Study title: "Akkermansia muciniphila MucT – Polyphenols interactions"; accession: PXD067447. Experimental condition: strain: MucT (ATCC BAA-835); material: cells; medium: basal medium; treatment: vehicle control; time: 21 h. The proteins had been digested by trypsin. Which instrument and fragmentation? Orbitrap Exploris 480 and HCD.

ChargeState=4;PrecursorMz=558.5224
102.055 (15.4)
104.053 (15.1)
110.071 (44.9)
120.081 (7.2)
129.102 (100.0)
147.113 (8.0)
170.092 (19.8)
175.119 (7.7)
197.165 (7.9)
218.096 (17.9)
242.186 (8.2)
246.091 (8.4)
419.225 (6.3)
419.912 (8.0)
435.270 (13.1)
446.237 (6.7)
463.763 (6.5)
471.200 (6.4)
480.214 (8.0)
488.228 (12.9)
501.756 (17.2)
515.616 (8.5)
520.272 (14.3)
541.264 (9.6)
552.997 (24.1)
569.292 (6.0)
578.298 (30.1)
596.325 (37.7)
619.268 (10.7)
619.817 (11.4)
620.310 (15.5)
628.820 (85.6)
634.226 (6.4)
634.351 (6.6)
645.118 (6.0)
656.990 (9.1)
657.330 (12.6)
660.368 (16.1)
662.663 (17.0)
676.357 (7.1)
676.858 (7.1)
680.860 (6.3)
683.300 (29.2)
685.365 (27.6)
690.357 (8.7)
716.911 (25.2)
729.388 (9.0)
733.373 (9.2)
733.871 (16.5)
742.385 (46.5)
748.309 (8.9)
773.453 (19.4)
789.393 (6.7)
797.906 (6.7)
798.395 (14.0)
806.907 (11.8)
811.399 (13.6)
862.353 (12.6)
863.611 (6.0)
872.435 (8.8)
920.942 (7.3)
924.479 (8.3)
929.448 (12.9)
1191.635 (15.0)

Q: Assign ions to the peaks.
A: {"imm(E)": 102.06, "imm(M)": 104.05, "imm(H)": 110.07, "y1-H2O+": 129.10, "y1+": 147.11, "a2+": 218.10, "b2+": 246.09, "y4+": 419.23, "y8++": 463.76, "b4-NH3+": 471.20, "b4+": 488.23, "y5+": 520.27, "y10-H2O++": 569.29, "y10++": 578.30, "b5+": 619.27, "y11-H2O++": 619.82, "y11-NH3++": 620.31, "y11++": 628.82, "y6+": 657.33, "y17+++": 662.66, "y12-H2O++": 676.36, "y12-H2O++ isotope": 676.86, "y12++": 685.37, "y13-H2O++": 733.37, "y13-NH3++": 733.87, "y13++": 742.39, "b6+": 748.31, "y14-H2O++": 797.91, "y14-NH3++": 798.40, "y14++": 806.91, "b7+": 862.35, "y16-NH3++": 920.94, "y16++": 929.45}

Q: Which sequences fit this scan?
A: NMKNMENLTNDRLHTNGTK, probability 0.99
Likely co-fragmented peptide: KILKPGILKSEYER/3 at m/z 558.67, with y1+ 175.12, b2+ 242.19, y5+ 683.30, y6+ 811.40, b8+ 863.61, y7+ 924.48, y10+ 1191.64